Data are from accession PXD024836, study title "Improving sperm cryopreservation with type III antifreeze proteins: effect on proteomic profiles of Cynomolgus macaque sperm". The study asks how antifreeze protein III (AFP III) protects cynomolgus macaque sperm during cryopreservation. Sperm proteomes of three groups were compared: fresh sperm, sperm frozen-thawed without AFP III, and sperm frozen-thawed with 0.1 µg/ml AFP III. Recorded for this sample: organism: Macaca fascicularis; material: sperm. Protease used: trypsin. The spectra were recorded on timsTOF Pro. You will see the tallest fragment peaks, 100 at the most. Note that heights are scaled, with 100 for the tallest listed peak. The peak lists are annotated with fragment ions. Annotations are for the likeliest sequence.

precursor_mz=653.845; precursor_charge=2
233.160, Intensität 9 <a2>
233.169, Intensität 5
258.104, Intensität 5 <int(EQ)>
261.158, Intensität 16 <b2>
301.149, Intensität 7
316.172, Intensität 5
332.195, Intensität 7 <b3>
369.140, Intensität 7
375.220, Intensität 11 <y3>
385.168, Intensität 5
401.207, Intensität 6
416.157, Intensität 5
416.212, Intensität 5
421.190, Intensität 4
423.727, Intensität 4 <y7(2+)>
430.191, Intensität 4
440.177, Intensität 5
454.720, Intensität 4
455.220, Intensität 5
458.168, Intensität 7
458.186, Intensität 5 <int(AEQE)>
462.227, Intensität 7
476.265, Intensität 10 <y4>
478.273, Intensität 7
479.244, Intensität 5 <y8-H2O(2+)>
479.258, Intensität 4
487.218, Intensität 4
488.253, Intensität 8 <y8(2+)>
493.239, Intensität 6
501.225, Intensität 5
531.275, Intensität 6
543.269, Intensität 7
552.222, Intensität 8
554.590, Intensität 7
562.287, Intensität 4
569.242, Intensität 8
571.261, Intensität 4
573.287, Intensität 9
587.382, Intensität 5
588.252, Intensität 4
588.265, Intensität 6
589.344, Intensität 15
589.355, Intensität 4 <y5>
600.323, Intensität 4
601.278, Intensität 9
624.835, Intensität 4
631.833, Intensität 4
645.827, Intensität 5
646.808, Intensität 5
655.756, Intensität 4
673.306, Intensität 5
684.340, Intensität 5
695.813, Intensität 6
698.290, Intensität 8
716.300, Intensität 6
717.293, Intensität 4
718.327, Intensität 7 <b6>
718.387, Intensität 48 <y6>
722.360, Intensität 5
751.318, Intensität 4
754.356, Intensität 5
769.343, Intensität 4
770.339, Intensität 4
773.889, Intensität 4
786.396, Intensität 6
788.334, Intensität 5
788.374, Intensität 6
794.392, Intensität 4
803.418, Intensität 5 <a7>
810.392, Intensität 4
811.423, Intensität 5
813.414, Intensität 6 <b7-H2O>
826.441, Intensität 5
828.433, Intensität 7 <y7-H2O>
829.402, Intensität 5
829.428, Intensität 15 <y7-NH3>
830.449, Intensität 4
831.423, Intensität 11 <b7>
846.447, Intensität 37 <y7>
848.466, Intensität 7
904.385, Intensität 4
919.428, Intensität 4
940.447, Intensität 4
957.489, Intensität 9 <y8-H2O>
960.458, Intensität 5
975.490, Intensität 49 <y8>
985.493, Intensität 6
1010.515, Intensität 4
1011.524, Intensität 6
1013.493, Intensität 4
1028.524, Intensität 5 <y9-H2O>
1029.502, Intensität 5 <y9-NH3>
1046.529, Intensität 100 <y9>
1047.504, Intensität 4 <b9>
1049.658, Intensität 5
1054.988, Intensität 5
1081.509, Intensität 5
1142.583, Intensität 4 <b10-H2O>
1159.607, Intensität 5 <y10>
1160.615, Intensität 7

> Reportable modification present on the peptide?
None to report.

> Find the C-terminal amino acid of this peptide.
Lysine (K).

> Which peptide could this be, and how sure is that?
FLAEQEITDLK [0.99]

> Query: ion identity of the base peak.
The signal at m/z 1046.529 is annotated y9: the last 9 residues (AEQEITDLK), charge 1+.